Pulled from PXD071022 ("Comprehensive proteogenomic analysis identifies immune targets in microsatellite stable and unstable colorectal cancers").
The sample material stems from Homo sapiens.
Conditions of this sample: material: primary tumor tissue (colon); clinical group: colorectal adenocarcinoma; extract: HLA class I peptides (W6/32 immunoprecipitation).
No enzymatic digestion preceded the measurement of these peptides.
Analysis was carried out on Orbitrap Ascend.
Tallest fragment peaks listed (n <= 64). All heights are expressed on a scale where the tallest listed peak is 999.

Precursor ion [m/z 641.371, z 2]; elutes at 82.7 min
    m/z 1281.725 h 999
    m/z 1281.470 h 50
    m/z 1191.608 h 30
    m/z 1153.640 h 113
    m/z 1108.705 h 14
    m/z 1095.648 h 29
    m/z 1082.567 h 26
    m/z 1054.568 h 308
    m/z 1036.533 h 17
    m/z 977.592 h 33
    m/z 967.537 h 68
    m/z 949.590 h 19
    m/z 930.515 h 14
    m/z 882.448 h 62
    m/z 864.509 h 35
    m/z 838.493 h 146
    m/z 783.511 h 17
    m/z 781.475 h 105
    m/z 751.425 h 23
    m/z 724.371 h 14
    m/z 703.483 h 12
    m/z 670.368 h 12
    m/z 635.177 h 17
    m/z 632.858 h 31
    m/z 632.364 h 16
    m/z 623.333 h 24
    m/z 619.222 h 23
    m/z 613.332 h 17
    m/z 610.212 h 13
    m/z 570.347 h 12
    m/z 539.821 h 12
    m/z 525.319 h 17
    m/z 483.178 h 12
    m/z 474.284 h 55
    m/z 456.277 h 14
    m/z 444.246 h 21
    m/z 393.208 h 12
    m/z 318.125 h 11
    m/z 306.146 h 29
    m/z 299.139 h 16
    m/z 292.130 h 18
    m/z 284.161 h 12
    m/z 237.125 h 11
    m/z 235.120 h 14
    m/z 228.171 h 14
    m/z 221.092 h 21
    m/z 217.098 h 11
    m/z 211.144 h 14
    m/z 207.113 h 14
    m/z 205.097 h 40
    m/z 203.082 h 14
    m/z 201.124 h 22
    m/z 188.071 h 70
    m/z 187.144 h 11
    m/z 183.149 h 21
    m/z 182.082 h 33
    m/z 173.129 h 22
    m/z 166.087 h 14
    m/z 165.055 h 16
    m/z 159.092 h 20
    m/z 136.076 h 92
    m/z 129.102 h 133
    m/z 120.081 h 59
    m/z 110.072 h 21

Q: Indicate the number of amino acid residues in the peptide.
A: Residues: 11.

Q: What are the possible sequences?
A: KVSEGPPLRLW 99%

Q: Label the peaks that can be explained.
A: 159.092 imm(W), 205.097 y(1), 211.144 b(2)-NH3, 228.171 b(2), 444.246 b(4), 474.284 y(3), 632.364 precursor-H2O++, 632.858 precursor-NH3++, 781.475 y(6), 838.493 y(7), 967.537 y(8), 1054.568 y(9), 1153.640 y(10), 1281.725 precursor

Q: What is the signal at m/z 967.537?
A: The peak at m/z 967.537 is the ion y(8), which here means the last 8 residues (EGPPLRLW), charge 1+.

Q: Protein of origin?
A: Rho GTPase-activating protein 7 (DLC1, Q96QB1), residues 1358 to 1368.

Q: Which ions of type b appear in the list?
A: b2 and b4.

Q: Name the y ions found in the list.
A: y1, y3, y6, y7, y8, y9 and y10.